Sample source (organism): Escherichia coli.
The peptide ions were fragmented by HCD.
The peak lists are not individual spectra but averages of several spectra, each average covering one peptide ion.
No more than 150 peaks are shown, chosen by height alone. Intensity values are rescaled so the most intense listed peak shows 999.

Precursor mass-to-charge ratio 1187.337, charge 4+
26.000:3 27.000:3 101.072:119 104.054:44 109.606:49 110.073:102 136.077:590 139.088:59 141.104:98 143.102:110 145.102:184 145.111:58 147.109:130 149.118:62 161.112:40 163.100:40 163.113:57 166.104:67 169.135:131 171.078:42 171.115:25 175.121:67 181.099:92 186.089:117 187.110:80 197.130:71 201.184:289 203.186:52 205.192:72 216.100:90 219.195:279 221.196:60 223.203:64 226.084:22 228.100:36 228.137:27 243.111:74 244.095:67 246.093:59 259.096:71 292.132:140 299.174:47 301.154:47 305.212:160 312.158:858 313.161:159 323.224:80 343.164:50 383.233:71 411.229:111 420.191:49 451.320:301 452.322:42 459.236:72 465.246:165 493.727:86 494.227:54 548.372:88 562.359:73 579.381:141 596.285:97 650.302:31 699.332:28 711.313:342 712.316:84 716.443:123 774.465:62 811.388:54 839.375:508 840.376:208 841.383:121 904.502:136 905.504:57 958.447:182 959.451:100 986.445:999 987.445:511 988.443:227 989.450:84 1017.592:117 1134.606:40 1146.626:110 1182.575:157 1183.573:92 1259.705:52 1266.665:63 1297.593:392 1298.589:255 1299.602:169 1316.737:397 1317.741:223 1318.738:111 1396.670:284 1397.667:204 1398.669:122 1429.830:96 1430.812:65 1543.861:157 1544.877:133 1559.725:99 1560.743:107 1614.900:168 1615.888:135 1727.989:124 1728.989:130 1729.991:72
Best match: (+304.21)-C(+57.02)MDQFPVDVYQGGAGTSVNMNTNEVLANIGLELMGHQK(+304.21)
Match probability: 99%
PTMs: an iTRAQ 8-plex tag on the N-terminus, carbamidomethylation on C1 and an iTRAQ 8-plex tag on K38 | Monoisotopic mass: 4745.3171 Da | Backbone bonds with an ion: 21 of 37 | From protein: Aspartate ammonia-lyase (aspA, P0AC38) | Protein's organism: Escherichia coli | Order not fixed by the main ion series: P6-V7, Q11-V25, M34-G35
What each peak is:
- Imm-Q, 101.072
- Imm-M, 104.054
- Imm-H, 110.073
- Imm-Y, 136.077
- internal-PV-CO, 169.135
- internal-IG, 171.115
- internal-QG, 186.089
- internal-SV, 187.110
- internal-PV, 197.130
- internal-NT, 216.100
- internal-NI, 228.137
- internal-QGG, 243.111
- internal-DQ, 244.095
- internal-NM, 246.093
- internal-YQ, 292.132
- internal-LAN, 299.174
- internal-SVN, 301.154
- tag ion, 305.212
- internal-PVD, 312.158
- internal-PVD isotope, 313.161
- internal-NEV, 343.164
- internal-PVDV, 411.229
- y(1), 451.320
- y(1) isotope, 452.322
- b(1), 465.246
- y(2)-NH3, 562.359
- y(2), 579.381
- b(2), 596.285
- b(3), 711.313
- b(3) isotope, 712.316
- y(3), 716.443
- a(4), 811.388
- b(4), 839.375
- b(4) isotope, 840.376
- b(4) 2nd isotope, 841.383
- y(5), 904.502
- y(5) isotope, 905.504
- a(5), 958.447
- a(5) isotope, 959.451
- b(5), 986.445
- b(5) isotope, 987.445
- b(5) 2nd isotope, 988.443
- b(5) 3rd isotope, 989.450
- y(6), 1017.592
- y(18)-NH3++, 1134.606
- y(7), 1146.626
- b(7), 1182.575
- b(7) isotope, 1183.573
- y(8), 1259.705
- b(8), 1297.593
- b(8) isotope, 1298.589
- b(8) 2nd isotope, 1299.602
- y(9), 1316.737
- y(9) isotope, 1317.741
- y(9) 2nd isotope, 1318.738
- b(9), 1396.670
- b(9) isotope, 1397.667
- b(9) 2nd isotope, 1398.669
- y(10), 1429.830
- y(10) isotope, 1430.812
- y(11), 1543.861
- y(11) isotope, 1544.877
- b(10), 1559.725
- b(10) isotope, 1560.743
- y(12), 1614.900
- y(12) isotope, 1615.888
- y(13), 1727.989
- y(13) isotope, 1728.989
- y(13) 2nd isotope, 1729.991